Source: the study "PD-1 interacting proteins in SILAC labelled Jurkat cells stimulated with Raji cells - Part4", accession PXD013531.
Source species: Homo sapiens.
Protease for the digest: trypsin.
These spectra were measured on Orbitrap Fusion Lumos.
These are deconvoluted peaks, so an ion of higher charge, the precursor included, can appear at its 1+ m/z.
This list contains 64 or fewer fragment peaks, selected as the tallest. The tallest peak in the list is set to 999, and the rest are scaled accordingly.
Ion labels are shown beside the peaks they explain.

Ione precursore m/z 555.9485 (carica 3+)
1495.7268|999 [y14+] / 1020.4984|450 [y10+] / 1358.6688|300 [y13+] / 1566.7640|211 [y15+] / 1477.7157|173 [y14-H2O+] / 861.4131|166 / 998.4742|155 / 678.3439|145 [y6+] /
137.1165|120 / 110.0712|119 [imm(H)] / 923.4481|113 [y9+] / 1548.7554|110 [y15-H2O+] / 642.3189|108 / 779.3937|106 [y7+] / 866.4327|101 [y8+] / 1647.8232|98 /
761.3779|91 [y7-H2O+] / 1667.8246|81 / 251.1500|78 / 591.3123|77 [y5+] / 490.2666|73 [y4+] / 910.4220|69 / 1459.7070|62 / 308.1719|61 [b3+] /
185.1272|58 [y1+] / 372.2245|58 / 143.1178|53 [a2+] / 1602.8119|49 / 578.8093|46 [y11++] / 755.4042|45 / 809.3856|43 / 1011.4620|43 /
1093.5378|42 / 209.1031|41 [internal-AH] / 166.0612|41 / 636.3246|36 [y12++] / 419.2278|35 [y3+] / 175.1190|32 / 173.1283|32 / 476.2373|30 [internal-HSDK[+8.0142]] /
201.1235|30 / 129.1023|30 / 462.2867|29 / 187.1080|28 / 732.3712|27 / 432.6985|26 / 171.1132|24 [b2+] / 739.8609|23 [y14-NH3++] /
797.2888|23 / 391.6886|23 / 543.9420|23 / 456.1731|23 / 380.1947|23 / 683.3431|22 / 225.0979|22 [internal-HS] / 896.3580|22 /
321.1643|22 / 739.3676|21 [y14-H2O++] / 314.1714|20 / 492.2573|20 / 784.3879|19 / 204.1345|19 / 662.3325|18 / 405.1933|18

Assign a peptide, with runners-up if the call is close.
VAHSDK[+8.0142]PGSTSTASFR[+10.0083]
How sure: 99%
Lower-ranked matches: none

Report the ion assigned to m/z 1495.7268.
m/z 1495.7268 is labelled y14+, which refers to the last 14 residues (HSDKPGSTSTASFR), charge 1+.

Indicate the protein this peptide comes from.
Vesicle-associated membrane protein-associated protein A (VAPA, Q9P0L0), residues 206 to 221.

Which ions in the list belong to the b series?
b2 and b3.